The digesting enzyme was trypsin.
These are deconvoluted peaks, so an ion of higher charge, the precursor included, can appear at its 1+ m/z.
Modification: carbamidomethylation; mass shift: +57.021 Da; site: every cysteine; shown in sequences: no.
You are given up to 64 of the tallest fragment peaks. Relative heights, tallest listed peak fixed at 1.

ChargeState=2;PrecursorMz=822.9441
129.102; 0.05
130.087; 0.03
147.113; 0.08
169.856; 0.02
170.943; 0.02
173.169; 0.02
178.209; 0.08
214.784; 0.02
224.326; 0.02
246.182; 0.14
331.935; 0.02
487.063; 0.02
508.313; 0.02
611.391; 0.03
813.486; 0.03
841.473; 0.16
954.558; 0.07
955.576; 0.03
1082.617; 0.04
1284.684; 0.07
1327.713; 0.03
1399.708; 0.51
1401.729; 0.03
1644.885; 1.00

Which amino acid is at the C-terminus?
Lysine, i.e. K.

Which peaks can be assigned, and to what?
[(147.113, "y1"), (246.182, "y2"), (611.391, "b5"), (841.473, "b7"), (954.558, "b8"), (1082.617, "b9"), (1284.684, "b11"), (1399.708, "b12"), (129.102, "y1-H2O"), (130.087, "y1-NH3"), (813.486, "a7"), (1644.885, "precursor")]

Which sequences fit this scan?
#1 LRELVTELQSDDVK: confident